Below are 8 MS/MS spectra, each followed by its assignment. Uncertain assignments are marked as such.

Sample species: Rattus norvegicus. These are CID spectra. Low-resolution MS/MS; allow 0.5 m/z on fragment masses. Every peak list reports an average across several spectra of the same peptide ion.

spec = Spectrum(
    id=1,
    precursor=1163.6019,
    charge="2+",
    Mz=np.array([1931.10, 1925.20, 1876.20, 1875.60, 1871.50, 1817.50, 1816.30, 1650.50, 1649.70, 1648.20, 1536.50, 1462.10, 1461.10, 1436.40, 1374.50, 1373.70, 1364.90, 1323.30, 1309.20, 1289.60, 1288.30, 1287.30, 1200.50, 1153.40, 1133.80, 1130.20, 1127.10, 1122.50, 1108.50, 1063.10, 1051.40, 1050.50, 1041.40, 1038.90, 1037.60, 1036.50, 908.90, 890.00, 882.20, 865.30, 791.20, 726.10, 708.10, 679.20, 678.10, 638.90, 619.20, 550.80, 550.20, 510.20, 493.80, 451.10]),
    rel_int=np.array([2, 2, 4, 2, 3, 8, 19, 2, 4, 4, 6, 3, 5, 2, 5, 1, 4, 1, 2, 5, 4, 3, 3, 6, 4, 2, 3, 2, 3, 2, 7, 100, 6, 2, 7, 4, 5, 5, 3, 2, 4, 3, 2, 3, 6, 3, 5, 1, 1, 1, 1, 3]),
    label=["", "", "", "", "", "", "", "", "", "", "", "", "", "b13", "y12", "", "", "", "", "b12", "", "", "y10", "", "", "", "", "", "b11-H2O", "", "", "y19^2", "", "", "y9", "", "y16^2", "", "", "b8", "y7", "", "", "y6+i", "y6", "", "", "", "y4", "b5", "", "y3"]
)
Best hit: LLPADPEESSSYFVIGAVLYR
Estimated confidence: high, 99%

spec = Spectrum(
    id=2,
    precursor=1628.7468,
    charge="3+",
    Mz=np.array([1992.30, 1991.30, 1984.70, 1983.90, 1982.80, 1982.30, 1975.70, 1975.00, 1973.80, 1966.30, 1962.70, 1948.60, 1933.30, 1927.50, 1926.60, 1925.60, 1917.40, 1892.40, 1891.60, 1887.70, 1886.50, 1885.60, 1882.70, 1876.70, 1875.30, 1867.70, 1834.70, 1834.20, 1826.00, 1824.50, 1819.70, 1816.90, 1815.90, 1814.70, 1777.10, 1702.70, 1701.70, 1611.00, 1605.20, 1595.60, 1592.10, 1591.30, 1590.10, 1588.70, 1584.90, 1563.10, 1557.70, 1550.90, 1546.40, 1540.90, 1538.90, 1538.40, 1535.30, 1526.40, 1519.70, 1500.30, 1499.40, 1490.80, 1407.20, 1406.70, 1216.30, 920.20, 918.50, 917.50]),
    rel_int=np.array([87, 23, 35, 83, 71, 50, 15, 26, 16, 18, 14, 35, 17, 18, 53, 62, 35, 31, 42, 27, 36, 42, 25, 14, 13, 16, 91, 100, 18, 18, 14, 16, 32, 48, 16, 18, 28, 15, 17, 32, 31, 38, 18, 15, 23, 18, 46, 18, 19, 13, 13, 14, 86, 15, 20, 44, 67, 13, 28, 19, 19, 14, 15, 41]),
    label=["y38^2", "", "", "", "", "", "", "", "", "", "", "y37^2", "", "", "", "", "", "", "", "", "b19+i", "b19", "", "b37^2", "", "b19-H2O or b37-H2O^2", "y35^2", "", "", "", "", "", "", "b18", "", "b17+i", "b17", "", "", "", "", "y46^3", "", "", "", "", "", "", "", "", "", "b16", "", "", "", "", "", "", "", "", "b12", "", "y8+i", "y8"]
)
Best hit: IVNGEADAMSLDGGHAYIAGQCGLVPVMAENYDISSCTNPQSDVFPK
Estimated confidence: fairly high, 90%

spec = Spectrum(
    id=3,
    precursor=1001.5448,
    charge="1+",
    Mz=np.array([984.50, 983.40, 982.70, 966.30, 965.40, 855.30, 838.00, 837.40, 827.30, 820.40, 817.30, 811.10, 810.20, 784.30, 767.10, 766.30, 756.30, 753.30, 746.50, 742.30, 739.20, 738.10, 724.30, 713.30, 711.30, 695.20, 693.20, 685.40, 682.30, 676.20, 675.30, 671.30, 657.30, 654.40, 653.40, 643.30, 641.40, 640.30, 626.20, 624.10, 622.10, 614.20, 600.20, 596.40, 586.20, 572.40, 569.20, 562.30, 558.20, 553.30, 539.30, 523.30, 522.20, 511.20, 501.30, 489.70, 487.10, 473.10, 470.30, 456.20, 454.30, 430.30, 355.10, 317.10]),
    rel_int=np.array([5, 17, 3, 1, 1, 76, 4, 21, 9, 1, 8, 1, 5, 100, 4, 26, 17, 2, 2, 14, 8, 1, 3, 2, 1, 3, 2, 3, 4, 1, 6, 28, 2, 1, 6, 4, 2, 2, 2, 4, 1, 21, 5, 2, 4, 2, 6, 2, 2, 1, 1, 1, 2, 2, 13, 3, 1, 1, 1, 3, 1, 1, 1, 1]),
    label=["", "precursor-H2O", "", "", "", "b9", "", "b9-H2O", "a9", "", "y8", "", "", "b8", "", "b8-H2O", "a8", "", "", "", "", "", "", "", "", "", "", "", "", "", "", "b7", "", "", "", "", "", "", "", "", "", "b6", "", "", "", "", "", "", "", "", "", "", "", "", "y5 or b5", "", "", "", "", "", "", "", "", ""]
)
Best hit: LAC[Carbamidomethyl]GVIGIAQ
Estimated confidence: high, 99%

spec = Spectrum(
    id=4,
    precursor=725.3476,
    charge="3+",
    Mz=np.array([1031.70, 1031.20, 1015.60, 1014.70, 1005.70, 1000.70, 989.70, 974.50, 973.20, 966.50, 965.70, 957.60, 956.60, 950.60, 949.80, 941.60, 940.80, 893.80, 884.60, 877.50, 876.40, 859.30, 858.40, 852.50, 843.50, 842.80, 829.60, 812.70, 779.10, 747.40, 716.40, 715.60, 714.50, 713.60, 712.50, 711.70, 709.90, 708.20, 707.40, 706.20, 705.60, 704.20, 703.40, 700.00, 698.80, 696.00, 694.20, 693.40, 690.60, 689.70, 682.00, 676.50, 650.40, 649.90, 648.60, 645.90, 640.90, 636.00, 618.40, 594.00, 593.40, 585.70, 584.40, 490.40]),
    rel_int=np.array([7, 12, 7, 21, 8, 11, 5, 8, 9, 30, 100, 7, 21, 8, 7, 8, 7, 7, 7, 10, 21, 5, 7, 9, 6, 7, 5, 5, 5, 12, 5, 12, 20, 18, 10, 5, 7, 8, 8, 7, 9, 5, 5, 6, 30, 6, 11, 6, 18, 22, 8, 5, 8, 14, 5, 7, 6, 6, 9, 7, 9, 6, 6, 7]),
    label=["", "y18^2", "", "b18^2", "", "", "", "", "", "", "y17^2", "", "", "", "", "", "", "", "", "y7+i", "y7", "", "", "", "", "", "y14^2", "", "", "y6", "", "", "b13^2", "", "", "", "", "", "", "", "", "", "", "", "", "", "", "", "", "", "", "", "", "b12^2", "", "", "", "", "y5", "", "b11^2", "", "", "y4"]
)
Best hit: IMGSQSHLSDELEEQTLEK
Estimated confidence: high, 99%

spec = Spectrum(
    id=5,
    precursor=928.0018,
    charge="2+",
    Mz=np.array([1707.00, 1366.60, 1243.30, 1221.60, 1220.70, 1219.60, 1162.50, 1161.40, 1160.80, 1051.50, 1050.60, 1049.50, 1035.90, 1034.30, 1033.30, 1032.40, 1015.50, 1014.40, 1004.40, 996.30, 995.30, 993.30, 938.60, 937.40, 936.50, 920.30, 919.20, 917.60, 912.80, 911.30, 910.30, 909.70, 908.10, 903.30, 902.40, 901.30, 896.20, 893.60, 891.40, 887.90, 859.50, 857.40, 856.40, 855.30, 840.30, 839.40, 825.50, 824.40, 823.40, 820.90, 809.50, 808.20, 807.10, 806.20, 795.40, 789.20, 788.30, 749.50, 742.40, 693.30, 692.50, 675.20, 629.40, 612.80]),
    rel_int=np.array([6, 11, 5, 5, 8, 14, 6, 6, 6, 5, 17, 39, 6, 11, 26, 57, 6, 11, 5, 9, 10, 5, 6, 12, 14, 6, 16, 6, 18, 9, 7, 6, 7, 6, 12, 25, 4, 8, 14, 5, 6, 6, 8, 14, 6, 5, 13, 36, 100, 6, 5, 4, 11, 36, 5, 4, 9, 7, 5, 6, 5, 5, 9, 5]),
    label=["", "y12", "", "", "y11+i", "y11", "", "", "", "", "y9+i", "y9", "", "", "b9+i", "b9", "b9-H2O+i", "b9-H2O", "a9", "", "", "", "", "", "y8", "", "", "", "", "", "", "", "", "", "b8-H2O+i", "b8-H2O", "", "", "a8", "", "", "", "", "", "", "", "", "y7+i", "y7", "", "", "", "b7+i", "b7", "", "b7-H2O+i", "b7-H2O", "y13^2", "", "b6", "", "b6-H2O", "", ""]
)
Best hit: MLLMM[Oxidation]GLLLPLTYAMK
Estimated confidence: medium, 75%
Close rivals: MLLM[Oxidation]MGLLLPLTYAMK, very low, 10%; other, very low, 15%
Localization is not certain.

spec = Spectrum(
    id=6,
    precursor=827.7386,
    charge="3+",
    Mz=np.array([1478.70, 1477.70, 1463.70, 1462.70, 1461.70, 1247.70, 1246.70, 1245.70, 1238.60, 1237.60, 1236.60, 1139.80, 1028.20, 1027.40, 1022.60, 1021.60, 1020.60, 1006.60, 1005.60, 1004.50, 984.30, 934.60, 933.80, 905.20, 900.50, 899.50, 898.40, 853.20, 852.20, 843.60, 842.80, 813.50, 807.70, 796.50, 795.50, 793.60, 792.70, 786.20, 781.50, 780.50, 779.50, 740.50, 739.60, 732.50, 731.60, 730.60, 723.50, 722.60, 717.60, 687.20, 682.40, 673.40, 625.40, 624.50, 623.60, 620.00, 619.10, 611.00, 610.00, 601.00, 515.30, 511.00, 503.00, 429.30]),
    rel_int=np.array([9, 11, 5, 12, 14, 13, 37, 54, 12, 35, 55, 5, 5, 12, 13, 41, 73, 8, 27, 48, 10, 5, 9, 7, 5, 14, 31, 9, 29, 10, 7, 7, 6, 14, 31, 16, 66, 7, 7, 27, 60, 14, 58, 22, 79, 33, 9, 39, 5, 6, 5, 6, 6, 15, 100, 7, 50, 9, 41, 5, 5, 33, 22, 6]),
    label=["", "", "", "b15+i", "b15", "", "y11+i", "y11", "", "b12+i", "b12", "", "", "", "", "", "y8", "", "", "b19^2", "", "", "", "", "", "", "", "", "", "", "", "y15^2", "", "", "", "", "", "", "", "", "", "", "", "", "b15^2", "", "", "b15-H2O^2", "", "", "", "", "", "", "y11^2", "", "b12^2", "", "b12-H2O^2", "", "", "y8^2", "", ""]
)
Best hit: LAASPETWDPAPPGAMRC[Carbamidomethyl]VLGER
Estimated confidence: medium, 80%
Close rivals: other, very low, 20%

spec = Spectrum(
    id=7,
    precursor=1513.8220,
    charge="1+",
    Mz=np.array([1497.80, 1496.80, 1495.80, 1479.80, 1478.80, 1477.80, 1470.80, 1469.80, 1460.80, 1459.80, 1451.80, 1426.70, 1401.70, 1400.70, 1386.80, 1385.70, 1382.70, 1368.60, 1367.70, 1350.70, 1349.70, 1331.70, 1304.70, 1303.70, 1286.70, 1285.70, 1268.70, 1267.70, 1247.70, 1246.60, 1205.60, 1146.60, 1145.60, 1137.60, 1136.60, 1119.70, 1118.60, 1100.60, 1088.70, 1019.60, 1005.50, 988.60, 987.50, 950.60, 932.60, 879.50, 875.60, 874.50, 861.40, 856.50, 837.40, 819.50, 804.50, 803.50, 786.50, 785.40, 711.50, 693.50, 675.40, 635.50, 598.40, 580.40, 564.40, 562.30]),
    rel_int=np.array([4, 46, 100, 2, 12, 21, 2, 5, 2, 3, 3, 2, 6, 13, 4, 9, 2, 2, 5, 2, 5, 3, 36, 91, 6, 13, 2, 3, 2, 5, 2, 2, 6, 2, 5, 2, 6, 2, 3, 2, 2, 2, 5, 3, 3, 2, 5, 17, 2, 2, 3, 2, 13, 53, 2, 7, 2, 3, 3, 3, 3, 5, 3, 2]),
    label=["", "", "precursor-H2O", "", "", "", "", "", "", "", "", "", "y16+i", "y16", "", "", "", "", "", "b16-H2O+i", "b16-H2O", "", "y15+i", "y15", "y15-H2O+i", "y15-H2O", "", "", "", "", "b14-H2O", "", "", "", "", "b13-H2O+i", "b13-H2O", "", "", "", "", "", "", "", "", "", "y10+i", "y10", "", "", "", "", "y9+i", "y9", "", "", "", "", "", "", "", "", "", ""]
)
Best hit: IPGTGTLAPAASVSGSK
Estimated confidence: high, 99%

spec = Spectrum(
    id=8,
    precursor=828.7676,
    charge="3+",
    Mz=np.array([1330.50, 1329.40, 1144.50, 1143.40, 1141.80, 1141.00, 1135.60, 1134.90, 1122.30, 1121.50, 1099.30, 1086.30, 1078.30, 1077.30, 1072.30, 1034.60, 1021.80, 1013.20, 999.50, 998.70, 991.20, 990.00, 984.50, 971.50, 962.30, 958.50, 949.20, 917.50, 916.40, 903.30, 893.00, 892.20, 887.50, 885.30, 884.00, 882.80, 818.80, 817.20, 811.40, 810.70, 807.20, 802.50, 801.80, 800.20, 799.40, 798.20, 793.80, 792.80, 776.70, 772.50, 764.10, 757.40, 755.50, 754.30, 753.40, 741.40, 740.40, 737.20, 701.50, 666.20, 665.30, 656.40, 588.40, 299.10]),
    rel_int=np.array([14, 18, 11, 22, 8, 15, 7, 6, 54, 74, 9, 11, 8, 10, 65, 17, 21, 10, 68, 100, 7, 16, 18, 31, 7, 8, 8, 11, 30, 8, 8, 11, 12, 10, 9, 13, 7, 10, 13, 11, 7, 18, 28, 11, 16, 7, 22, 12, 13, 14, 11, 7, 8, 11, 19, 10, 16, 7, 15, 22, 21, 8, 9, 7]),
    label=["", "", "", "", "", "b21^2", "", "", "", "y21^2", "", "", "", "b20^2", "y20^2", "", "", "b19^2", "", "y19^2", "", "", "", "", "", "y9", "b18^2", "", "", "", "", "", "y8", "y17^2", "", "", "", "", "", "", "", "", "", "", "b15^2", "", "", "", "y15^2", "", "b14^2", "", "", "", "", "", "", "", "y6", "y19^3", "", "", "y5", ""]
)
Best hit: LEVFPEFAAAHSNLASVLQQQGK
Estimated confidence: high, 99%